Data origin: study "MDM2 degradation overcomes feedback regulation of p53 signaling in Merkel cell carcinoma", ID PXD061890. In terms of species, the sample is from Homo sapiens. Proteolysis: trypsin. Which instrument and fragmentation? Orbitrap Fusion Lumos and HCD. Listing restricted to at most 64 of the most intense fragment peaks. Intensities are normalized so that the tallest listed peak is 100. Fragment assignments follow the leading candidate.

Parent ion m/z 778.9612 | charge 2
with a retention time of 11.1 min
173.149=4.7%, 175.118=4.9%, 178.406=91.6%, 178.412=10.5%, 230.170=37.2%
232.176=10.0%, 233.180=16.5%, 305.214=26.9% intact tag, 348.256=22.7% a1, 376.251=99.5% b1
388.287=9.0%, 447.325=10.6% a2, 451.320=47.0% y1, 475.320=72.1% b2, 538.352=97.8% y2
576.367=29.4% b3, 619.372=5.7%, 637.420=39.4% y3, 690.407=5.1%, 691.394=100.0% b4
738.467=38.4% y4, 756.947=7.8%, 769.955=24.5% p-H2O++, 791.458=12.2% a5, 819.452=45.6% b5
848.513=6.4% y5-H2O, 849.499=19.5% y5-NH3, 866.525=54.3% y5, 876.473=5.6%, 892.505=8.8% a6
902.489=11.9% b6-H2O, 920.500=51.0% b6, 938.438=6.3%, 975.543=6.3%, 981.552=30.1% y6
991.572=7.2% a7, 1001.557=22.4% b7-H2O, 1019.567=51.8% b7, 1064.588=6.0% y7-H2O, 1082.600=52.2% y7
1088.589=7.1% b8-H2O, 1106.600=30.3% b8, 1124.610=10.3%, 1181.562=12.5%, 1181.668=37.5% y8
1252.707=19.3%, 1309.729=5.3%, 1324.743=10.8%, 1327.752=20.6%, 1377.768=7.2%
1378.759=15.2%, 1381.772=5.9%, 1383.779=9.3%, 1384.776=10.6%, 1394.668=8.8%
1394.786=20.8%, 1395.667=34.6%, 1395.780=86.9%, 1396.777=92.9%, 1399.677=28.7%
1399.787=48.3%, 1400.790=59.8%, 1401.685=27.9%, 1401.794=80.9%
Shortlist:
#1 (+304.21)-AVTDQTVSK(+304.21), 99%
PTMs: a TMTpro tag on the N-terminus and a TMTpro tag on K9 | Theoretical neutral mass: 1555.9067 Da | Explained intensity: 56% | Backbone bonds with an ion: 8 of 8 | Source protein: Coilin (COIL, P38432) | Protein positions: 152-160 | Neutral mass: 1555.908 Da | Stretches of unproven order: none